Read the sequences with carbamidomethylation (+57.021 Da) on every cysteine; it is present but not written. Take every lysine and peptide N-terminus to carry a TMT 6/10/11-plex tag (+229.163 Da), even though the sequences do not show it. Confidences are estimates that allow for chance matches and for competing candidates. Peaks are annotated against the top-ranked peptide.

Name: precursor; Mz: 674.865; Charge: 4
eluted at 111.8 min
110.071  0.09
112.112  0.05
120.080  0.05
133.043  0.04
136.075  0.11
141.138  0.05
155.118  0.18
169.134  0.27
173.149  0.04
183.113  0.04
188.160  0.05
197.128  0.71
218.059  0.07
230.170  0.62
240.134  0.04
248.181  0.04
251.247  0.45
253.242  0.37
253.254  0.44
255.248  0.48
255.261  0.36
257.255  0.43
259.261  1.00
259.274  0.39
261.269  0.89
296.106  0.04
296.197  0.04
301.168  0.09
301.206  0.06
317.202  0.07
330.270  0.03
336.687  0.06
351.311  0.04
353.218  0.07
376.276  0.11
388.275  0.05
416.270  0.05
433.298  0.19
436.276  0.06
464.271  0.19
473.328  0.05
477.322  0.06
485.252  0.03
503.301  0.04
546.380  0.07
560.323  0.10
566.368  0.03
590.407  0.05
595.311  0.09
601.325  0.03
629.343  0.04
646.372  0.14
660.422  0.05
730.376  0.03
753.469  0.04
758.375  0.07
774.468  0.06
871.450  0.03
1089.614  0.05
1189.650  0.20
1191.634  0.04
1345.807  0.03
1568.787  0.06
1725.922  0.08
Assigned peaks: {"y1+ +K": 376.28, "y2+ +P": 473.33, "b1+ +A": 301.21, "b2+ +Y": 464.27, "b3+ +H": 601.33, "b3++": 301.17, "b4++ +A": 336.69, "a2+": 436.28, "immonium H": 110.07, "immonium F": 120.08, "immonium C(cam)": 133.04, "immonium Y": 136.08, "tag ion": 230.17}
Best candidate: AYHAALAFEGCDPSFKPK (confidence 90%)
PTMs: only the fixed ones; Elemental formula: C116[13C]12H193N26[15N]3O32S; Intensity explained: 16%; Backbone bonds with an ion: 6 of 17; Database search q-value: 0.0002; Protein match: RRM domain-containing protein (MGAL_10B062529, A0A8B6EXY4)

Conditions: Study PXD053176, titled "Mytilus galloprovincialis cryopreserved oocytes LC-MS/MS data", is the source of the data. Sample from Mytilus galloprovincialis. Recorded for this sample: material: oocytes; multiplexed conditions: seawater control, DMSO 1.5 M, ethylene glycol 1.5 M, each cryoprotectant with flash freezing or monitored slow freezing; fraction: 6. The protease used was trypsin. What were the spectra measured on? LTQ Orbitrap Elite.